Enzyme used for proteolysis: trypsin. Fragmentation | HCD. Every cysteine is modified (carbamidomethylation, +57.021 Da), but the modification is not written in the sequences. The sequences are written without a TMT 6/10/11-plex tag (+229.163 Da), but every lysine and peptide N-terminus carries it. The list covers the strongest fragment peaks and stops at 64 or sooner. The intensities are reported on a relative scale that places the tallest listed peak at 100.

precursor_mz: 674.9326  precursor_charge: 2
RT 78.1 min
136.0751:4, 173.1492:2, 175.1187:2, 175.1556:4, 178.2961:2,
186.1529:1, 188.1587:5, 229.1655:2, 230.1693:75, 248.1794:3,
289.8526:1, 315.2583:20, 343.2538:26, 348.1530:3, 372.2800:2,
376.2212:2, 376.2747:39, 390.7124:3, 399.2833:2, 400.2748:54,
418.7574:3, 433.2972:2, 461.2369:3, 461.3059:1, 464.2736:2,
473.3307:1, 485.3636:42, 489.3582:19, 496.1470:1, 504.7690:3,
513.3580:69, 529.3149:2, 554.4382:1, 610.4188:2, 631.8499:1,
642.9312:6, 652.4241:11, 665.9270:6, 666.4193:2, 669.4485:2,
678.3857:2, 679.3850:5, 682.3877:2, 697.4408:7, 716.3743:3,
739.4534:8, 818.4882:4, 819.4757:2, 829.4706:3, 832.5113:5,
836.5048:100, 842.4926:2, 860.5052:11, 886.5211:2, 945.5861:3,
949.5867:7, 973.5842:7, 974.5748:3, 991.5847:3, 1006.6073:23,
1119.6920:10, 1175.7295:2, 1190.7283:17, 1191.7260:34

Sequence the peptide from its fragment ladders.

Precursor record: m/z 674.9326 | charge 2+ | neutral mass 1347.851 Da.

The y series is read from the C-terminus and starts from water plus a proton (19.018):
y1 376.2747: +357.2569 = K(+229.16)
y2 489.3582: +113.0835 = L/I
y3 652.4241: +163.0659 = Y
y4 739.4534: +87.0293 = S
y5 836.5048: +97.0514 = P
y6 949.5867: +113.0819 = L/I
y7 1006.6073: +57.0206 = G
How far from the last y ion to MH+? 342.25 = L/I with the terminal +229.16

In the b series, reading runs from the N-terminus and begins at a proton (1.007):
b1 343.2538: +342.2465 = L/I with the terminal +229.16
b2 400.2748: +57.0210 = G
b3 513.3580: +113.0832 = L/I
b4 610.4188: +97.0608 = P
b5 697.4408: +87.0220 = S
b6 860.5052: +163.0644 = Y
b7 973.5842: +113.0790 = L/I
Interval from the last b ion to the full peptide (MH+ less H2O): 357.26 = K(+229.16)

So the match is LGLPSYLK, and its mass works out to 1347.853 Da. The mass differences alone cannot distinguish L from I.

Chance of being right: 99%
Assigned peaks: 136.0751 = immonium Y | 230.1693 = whole tag | 315.2583 = a1 | 343.2538 = b1 | 348.1530 = internal PSY | 372.2800 = a2 | 376.2747 = y1 | 400.2748 = b2 | 418.7574 = y5++ | 461.2369 = internal LPSY | 485.3636 = a3 | 489.3582 = y2 | 513.3580 = b3 | 610.4188 = b4 | 652.4241 = y3 | 665.9270 = prec-H2O++ | 666.4193 = prec-NH3++ | 669.4485 = a5 | 697.4408 = b5 | 739.4534 = y4 | 818.4882 = y5-H2O | 819.4757 = y5-NH3 | 832.5113 = a6 | 836.5048 = y5 | 842.4926 = b6-H2O | 860.5052 = b6 | 949.5867 = y6 | 973.5842 = b7 | 1006.6073 = y7